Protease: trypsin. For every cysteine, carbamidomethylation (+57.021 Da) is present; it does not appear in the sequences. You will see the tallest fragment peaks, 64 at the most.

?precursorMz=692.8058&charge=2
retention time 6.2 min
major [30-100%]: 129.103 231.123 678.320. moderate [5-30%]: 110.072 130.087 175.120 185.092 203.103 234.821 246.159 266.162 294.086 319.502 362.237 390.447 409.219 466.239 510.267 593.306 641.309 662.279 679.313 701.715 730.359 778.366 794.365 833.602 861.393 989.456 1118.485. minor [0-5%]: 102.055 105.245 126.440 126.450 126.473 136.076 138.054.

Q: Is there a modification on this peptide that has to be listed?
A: Yes, record oxidation on M5.

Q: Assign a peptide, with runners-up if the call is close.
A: TTEQM[+15.9949]HMTYAR
Assignment confidence: 0.99

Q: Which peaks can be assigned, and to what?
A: 102.055 is imm E, 110.072 is imm H, 136.076 is imm Y, 175.120 is y1+, 185.092 is b2-H2O+, 203.103 is b2+, 246.159 is y2+, 409.219 is y3+, 510.267 is y4+, 641.309 is y5+, 778.366 is y6+